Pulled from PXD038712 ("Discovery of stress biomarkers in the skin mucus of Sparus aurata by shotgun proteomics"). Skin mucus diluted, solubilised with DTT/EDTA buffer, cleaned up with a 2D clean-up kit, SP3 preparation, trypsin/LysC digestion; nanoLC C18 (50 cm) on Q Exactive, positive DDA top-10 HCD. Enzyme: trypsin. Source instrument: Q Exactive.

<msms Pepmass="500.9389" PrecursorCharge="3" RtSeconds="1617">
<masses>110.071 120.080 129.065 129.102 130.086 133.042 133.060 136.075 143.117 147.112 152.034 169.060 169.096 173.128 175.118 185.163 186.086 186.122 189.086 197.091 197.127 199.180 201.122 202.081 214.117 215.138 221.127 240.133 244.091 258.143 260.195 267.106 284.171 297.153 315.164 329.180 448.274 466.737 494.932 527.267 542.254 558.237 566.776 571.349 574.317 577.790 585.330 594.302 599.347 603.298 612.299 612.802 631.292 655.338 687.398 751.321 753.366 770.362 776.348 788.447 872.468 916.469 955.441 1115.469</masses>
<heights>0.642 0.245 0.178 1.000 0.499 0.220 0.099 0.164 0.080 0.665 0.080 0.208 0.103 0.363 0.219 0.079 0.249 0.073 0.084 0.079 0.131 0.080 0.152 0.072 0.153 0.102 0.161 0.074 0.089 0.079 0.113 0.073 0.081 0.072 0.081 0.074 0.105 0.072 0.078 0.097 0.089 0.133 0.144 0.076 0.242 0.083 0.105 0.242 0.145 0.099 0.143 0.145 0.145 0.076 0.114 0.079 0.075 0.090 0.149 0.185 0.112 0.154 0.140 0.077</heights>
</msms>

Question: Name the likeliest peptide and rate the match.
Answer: LRETVSTEHTSLK, probability 99%

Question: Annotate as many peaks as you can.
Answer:
y1-H2O: 129.102
y1: 147.112
imm(H): 110.071
y1-NH3: 130.086
b8: 916.469
b5: 599.347
b11-H2O 2+ iso1: 612.802
b11-H2O 2+: 612.299
y2: 260.195
y4: 448.274
y5: 585.330
b9 2+: 527.267
b10 2+: 577.790
parent-H2O 3+: 494.932

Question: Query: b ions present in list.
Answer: b5, b8, b9 and b10.

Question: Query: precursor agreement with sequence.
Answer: The deviation from the calculated m/z of 500.9387 is +0.3 ppm.

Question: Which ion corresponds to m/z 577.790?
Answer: mz=577.790; ion=b10 2+; description=the first 10 residues (LRETVSTEHT), charge 2+

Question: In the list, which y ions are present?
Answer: y1, y2, y4 and y5.